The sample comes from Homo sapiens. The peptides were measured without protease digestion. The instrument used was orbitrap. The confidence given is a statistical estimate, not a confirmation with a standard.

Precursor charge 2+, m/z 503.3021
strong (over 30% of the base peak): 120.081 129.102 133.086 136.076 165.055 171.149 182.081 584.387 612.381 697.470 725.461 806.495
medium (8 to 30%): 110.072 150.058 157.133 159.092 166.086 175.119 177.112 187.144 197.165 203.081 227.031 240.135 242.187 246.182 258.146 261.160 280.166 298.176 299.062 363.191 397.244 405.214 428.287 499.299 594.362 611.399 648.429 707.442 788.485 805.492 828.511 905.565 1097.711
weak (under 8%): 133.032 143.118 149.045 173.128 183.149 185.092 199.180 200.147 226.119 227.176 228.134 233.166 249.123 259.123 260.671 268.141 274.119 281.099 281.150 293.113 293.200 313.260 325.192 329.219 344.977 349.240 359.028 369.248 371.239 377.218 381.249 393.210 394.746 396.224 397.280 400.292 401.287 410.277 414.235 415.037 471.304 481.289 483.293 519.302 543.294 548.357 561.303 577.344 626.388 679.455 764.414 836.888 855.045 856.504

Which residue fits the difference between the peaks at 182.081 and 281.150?
Measured gap 99.069 versus residue mass 99.068: a match to valine (V).

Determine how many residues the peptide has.
A total of 9 residues.

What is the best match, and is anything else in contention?
KLSVPSLVY
Reliability: 0.99
Next best: none

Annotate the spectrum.
182.08 (y(1)), 281.15 (y(2)), 764.41 (y(7)), 242.19 (b(2)), 329.22 (b(3)), 428.29 (b(4)), 725.46 (b(7)), 410.28 (b(4)-H2O), 594.36 (b(6)-H2O), 298.18 (b(6)-NH3²⁺), 707.44 (b(7)-H2O), 400.29 (a(4)), 397.24 (int. LSVP), 136.08 (imm Y)